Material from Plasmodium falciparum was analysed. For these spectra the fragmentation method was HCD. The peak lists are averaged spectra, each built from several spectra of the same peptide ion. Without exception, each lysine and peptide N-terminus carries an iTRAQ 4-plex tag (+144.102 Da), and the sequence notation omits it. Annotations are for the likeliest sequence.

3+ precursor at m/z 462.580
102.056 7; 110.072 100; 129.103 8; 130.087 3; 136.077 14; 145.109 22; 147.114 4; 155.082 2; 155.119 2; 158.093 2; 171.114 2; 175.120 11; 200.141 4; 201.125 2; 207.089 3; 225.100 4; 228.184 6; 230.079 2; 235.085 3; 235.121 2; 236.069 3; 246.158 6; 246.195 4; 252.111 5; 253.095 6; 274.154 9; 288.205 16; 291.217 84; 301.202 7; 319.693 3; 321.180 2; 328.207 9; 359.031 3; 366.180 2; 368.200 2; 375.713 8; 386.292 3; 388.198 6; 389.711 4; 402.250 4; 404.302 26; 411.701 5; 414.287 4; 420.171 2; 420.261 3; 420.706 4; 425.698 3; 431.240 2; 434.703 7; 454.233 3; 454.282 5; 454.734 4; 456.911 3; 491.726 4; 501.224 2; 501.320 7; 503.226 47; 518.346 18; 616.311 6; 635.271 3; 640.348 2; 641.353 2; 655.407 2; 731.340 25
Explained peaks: 110.072 = Imm-H | 291.217 = y(1) | 503.226 = b(3) | 404.302 = y(2) | 731.340 = b(5) | 145.109 = tag ion | 518.346 = y(3) | 274.154 = b(1) | 328.207 = y(4)²⁺ | 434.703 = b(6)²⁺ | 501.320 = y(3)-NH3 | 102.056 = Imm-E | 388.198 = b(2) | 616.311 = b(4) | 246.158 = a(1) | 253.095 = int. DH | 252.111 = int. HN | 225.100 = int. DH-CO | 491.726 = b(7)²⁺ | 319.693 = y(4)-NH3²⁺ | 425.698 = b(6)-H2O²⁺ | 386.292 = y(2)-H2O | 456.911 = precursor-NH3³⁺ | 655.407 = y(4) | 230.079 = int. ND | 366.180 = int. IDH
First choice: ENDIDHNIK
Probability: 0.99
Modified residues: only the fixed ones; Monoisotopic mass: 1384.7190 Da; Share of listed intensity explained: 72%; Bond coverage: 8 of 8; Stretches of unproven order: none